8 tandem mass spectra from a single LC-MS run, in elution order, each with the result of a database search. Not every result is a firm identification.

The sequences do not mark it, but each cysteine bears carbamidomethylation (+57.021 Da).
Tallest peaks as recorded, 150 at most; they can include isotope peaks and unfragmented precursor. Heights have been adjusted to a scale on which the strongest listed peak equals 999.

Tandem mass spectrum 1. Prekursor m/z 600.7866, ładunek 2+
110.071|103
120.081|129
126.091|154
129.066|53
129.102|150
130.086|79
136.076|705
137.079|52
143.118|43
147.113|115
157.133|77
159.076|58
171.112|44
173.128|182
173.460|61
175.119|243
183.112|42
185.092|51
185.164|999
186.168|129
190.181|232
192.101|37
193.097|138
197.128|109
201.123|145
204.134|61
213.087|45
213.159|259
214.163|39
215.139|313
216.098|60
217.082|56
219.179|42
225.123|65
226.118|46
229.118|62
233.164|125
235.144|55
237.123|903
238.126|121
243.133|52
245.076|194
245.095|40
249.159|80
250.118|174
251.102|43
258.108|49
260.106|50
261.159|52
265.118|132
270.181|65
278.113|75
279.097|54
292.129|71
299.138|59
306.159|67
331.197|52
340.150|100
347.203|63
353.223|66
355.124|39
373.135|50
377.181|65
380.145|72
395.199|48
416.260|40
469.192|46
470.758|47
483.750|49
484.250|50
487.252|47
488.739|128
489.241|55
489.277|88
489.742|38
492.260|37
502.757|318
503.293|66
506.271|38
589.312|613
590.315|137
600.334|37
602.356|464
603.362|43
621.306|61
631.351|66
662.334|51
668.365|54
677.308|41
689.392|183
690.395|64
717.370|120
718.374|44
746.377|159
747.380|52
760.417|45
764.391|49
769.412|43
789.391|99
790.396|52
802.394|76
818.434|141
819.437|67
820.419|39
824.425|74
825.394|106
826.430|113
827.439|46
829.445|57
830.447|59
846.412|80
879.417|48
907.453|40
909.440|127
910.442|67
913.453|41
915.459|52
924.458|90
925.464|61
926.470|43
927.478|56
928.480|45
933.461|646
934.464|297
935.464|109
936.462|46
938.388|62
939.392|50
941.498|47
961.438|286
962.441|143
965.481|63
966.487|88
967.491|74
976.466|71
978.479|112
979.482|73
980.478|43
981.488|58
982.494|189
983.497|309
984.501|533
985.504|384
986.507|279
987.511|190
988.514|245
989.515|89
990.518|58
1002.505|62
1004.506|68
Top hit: AGYYDQSGALR
Chance of being right: 85%
Other possibilities: none in contention
Molecular formula: C52H77N15O18 | Precursor neutral mass: 1199.559 Da | Stretches of unproven order: A1-G2, G8-L10
Labelled peaks: 136.08: imm. Y, 175.12: y1, 746.38: y7, 909.44: y8, 292.13: b3, 910.44: y8 isotope, 503.29: y5, 631.35: y6, 129.07: b2, 747.38: y7 isotope, 137.08: imm. Y isotope, 416.26: y4
Apparently also in the isolation window: TYDESLNTVR (2+, m/z 599.29): 265.12: b2, 380.15: b3, 489.28: y4, 689.39: y6, 818.43: y7, 933.46: y8

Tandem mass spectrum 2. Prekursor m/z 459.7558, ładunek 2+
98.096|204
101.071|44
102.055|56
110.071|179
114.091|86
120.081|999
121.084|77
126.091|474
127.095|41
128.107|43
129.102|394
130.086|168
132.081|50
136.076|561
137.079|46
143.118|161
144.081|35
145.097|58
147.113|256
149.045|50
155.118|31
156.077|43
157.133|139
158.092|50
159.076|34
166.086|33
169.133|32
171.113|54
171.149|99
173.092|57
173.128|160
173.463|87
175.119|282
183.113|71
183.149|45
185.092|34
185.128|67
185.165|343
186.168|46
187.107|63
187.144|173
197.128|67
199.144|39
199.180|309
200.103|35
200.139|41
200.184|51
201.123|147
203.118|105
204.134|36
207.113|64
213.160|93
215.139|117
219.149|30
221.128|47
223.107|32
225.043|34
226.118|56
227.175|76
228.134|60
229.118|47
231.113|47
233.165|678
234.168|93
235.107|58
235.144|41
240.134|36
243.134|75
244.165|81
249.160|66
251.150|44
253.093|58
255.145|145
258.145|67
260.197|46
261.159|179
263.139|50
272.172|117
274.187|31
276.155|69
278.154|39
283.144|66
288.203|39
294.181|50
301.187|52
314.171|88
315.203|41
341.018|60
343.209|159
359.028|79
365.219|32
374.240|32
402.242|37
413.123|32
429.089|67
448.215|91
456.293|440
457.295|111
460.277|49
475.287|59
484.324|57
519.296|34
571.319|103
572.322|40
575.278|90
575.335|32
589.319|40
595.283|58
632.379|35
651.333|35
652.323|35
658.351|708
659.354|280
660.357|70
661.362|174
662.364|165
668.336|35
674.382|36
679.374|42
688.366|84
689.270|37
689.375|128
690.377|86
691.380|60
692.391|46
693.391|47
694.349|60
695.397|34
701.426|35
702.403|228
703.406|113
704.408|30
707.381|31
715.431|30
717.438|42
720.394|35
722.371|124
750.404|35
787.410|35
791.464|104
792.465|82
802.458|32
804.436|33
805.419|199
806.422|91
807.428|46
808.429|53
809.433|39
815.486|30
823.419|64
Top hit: LFSDIAPR
Chance of being right: 98%
Other possibilities: none in contention
Molecular formula: C42H67N11O12 | Precursor neutral mass: 917.497 Da | Stretches of unproven order: none
Labelled peaks: 120.08: imm. F, 658.35: y6, 233.17: a2, 456.29: y4, 175.12: y1, 659.35: y6 isotope, 805.42: y7, 261.16: b2, 343.21: y3, 255.15: y2-NH3, 272.17: y2, 457.30: y4 isotope, 571.32: y5, 234.17: a2 isotope, 806.42: y7 isotope, 121.08: imm. F isotope, 660.36: y6 2nd isotope, 158.09: y1-NH3, 807.43: y7 2nd isotope, 572.32: y5 isotope, 787.41: y7-H2O

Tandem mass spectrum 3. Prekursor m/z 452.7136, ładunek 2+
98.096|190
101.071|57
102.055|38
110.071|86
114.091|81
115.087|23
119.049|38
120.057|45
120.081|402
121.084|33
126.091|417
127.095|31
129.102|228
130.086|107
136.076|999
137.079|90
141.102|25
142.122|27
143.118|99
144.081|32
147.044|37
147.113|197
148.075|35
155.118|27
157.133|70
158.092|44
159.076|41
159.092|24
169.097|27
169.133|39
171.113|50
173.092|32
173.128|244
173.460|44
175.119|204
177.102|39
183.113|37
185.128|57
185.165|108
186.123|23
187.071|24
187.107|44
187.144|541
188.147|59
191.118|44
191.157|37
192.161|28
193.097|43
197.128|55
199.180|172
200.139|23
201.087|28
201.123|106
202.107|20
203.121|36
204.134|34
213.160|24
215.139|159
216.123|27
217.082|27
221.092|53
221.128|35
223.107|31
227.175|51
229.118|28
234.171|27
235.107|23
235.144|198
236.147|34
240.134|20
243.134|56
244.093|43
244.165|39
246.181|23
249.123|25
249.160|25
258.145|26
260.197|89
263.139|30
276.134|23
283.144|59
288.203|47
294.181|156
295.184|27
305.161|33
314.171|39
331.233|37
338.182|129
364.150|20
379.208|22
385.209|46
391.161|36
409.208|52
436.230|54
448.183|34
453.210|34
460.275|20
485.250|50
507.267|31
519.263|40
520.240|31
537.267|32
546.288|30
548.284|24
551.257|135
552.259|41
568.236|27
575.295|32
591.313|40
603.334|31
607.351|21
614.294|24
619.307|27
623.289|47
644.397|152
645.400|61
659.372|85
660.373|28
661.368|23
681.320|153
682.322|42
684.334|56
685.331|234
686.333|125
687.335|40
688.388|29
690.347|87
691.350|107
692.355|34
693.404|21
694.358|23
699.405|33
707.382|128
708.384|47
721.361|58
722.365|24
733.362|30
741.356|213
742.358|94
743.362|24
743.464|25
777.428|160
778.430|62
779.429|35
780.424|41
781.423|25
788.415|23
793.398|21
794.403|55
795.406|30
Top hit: YGFQDFK
Chance of being right: 95%
Other possibilities: none in contention
Molecular formula: C44H57N9O12 | Precursor neutral mass: 903.413 Da | Stretches of unproven order: none
Labelled peaks: 136.08: imm. Y, 120.08: imm. F, 129.10: y1-H2O, 741.36: y6, 147.11: y1, 294.18: y2, 130.09: y1-NH3, 742.36: y6 isotope, 137.08: imm. Y isotope, 101.07: imm. Q, 684.33: y5, 221.09: b2, 409.21: y3, 193.10: a2, 391.16: internal FQD, 448.18: internal GFQD, 121.08: imm. F isotope, 537.27: y4, 520.24: y4-NH3, 295.18: y2 isotope, 743.36: y6 2nd isotope

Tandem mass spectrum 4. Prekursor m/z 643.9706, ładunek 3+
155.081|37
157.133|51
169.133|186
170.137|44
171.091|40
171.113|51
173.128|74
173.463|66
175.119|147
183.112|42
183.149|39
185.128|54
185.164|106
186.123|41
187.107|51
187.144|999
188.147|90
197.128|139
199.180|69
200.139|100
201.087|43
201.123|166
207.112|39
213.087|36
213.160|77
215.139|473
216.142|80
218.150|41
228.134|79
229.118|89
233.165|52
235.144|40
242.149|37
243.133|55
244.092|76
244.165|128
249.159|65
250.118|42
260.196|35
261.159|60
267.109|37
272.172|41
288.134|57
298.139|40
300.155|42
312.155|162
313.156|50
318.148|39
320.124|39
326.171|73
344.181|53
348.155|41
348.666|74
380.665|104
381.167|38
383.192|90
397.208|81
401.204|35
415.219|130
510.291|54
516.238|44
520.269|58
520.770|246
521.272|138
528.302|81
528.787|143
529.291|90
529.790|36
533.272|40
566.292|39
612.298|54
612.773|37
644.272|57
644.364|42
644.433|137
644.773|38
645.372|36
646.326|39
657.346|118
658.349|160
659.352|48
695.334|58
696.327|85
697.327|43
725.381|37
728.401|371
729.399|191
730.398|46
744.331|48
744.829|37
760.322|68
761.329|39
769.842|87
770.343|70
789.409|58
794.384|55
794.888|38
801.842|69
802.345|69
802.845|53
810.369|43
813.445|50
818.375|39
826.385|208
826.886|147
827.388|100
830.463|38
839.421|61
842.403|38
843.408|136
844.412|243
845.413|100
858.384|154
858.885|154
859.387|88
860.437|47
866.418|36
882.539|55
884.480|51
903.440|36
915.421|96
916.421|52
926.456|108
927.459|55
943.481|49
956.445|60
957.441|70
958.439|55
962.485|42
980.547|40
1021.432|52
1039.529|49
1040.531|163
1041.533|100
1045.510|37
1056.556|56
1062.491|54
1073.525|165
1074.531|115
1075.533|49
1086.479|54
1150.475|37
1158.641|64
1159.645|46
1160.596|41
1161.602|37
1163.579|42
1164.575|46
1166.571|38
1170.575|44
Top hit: TLIDSLHEFNPM[Oxidation]M[Oxidation]GHR
Chance of being right: 99%
Other possibilities: none in contention
Molecular formula: C82H128N24O26S2 | Precursor neutral mass: 1928.890 Da | Stretches of unproven order: T1-L2, S5-H7, F9-N10, P11-M12, M13-H15
Labelled peaks: 187.14: a2, 215.14: b2, 826.39: y14-CH4SO++, 858.38: y14++, 858.89: y14++ isotope, 826.89: y14-CH4SO++ isotope, 175.12: y1, 197.13: b2-H2O, 380.67: y6++, 827.39: y14-CH4SO++ 2nd isotope, 188.15: a2 isotope, 859.39: y14++ 2nd isotope, 769.84: y13-CH4SO++, 696.33: y6-CH4SO, 216.14: b2 isotope, 348.67: y6-CH4SO++, 770.34: y13-CH4SO++ isotope, 957.44: y8-CH4SO, 801.84: y13++, 802.35: y13++ isotope, 760.32: y6, 958.44: y8-CH4SO isotope, 1086.48: y9-CH4SO, 802.85: y13++ 2nd isotope, 1021.43: y8, 744.33: y12++, 516.24: y4, 1170.58: b10, 810.37: y7-CH4SO, 697.33: y6-CH4SO isotope, 761.33: y6 isotope, 381.17: y6++ isotope, 744.83: y12++ isotope, 1150.48: y9

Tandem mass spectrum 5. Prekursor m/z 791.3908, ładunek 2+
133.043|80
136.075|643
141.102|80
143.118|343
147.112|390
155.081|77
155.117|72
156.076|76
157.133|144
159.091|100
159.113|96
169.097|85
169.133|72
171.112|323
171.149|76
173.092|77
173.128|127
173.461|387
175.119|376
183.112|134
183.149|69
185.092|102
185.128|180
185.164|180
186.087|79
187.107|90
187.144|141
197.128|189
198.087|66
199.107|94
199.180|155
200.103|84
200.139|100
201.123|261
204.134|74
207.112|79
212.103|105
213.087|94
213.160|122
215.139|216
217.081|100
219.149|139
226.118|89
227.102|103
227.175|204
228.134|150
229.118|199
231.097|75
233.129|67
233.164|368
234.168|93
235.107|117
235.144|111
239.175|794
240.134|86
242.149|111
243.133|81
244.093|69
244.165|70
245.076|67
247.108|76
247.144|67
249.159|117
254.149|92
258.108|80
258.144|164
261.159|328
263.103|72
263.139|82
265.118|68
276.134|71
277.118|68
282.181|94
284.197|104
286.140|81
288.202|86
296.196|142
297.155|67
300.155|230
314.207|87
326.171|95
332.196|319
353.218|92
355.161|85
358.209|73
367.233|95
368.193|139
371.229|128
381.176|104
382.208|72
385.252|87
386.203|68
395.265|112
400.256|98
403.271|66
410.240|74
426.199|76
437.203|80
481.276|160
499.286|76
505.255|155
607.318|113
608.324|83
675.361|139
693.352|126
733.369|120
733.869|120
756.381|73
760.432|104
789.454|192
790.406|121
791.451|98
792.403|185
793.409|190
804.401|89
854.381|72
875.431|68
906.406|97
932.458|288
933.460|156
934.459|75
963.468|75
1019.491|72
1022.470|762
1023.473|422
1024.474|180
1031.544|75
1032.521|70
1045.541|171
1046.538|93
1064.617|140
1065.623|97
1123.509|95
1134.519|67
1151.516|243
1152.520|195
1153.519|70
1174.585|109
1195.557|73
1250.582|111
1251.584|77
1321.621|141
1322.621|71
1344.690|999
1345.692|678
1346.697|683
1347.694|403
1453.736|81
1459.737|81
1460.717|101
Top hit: FIAVEPASCPSFTR
Chance of being right: 80%
Other possibilities: none in contention
Precursor neutral mass: 1580.767 Da
Labelled peaks: 1022.47: y9, 1023.47: y9 isotope, 175.12: y1, 233.16: a2, 261.16: b2, 332.20: b3, 1151.52: y10, 1152.52: y10 isotope, 1024.47: y9 2nd isotope, 1321.62: y12, 607.32: y5, 1250.58: y11, 234.17: a2 isotope, 608.32: y5 isotope, 133.04: imm. C(cam), 1251.58: y11 isotope, 854.38: y7, 1322.62: y12 isotope, 1153.52: y10 2nd isotope

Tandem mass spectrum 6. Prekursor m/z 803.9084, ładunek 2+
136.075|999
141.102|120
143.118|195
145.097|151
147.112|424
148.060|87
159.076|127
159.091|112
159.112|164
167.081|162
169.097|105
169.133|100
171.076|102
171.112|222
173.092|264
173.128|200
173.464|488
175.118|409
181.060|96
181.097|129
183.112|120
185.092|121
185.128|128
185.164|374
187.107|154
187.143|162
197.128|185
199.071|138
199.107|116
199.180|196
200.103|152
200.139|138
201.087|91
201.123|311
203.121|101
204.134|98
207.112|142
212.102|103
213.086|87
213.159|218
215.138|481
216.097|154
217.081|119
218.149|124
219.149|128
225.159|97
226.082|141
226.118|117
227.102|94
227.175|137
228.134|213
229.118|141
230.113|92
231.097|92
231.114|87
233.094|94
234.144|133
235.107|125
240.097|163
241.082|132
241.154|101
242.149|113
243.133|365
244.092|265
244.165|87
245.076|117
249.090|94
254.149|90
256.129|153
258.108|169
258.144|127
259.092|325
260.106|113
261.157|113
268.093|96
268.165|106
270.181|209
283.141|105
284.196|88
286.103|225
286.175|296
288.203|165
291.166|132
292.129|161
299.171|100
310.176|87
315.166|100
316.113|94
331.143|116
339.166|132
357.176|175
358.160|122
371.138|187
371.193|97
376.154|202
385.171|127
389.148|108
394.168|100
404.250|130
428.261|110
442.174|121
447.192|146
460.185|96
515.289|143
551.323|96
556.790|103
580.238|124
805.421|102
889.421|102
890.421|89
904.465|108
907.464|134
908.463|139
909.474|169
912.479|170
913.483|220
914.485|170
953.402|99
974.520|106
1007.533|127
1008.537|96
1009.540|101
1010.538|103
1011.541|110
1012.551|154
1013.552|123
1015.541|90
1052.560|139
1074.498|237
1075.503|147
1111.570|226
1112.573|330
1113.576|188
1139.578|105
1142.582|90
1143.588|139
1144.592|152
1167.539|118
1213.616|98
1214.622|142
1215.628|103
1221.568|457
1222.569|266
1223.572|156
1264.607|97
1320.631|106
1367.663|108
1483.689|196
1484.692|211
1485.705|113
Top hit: unknown
Precursor neutral mass: 1605.802 Da

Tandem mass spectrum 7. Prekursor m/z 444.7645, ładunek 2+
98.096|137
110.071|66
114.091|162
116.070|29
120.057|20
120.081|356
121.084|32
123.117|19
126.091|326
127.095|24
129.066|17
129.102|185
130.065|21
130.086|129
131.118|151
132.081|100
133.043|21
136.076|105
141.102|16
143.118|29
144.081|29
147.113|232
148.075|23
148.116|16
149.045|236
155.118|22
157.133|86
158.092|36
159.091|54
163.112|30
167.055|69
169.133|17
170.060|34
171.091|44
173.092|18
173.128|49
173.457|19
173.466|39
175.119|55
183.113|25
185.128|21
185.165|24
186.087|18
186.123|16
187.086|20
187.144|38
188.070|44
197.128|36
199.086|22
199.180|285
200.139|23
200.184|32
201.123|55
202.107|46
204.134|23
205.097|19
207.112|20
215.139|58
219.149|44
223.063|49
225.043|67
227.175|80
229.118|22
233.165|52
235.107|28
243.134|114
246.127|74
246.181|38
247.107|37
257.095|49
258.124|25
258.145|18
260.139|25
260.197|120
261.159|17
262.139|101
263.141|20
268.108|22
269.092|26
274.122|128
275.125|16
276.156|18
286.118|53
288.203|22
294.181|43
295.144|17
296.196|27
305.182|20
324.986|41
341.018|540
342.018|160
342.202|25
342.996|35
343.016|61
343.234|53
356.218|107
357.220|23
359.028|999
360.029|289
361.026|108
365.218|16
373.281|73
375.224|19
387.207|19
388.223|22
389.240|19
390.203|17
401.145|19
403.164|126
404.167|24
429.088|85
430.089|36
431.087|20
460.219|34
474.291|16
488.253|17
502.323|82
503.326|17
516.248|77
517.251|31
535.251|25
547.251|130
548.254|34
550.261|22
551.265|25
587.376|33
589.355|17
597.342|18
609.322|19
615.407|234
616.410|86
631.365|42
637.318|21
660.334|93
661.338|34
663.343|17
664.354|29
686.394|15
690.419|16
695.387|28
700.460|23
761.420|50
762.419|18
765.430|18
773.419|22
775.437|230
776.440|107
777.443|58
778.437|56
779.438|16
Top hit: LCLELLK
Chance of being right: 20%
Other possibilities: ICLELLK, probability 20%; ICLELIK, probability 20%; LCIELLK, probability 20%
Precursor neutral mass: 887.514 Da
Labelled peaks (top candidate): 615.41: y5, 147.11: y1, 775.44: y6, 129.10: y1-H2O, 130.09: y1-NH3, 274.12: b2, 260.20: y2, 776.44: y6 isotope, 616.41: y5 isotope, 502.32: y4, 516.25: b4, 246.13: a2, 373.28: y3, 777.44: y6 2nd isotope, 517.25: b4 isotope, 388.22: y6++, 133.04: imm. C(cam), 387.21: b3, 503.33: y4 isotope, 488.25: a4, 275.13: b2 isotope, 148.12: y1 isotope

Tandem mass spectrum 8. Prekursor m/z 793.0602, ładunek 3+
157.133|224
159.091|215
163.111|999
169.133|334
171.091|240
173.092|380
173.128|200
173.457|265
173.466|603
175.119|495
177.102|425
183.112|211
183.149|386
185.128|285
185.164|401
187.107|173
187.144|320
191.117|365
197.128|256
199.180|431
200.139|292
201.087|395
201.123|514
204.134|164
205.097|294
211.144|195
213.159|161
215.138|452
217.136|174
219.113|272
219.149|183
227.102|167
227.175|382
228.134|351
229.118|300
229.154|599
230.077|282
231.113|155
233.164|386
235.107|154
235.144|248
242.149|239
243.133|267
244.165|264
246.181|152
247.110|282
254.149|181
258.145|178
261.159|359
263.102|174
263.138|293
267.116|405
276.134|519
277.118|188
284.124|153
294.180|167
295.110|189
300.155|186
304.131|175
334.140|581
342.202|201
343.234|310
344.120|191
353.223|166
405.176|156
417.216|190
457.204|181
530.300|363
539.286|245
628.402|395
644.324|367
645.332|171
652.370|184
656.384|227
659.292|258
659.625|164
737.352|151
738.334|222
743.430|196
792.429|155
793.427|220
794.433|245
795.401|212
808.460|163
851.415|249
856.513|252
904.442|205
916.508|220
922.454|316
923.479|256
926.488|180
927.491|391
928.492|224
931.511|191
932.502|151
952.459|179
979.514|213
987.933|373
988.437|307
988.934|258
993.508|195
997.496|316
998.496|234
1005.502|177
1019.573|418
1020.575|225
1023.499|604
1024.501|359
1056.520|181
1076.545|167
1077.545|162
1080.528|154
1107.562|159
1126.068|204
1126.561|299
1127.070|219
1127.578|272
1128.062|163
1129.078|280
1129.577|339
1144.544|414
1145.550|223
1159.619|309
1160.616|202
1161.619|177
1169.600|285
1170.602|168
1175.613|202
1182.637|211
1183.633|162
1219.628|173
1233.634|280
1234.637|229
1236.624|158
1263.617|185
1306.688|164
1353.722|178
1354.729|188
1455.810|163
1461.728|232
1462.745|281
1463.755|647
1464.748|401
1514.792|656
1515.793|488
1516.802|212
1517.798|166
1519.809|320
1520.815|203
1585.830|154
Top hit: no reliable match
Precursor neutral mass: 2376.159 Da

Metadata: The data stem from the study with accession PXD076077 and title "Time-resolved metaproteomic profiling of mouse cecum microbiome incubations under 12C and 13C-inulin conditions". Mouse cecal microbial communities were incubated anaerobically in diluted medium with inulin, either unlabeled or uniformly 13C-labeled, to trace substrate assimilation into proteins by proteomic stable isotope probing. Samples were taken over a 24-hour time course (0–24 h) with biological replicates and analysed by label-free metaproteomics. The protease here was trypsin. Which instrument and fragmentation? Orbitrap Fusion and HCD.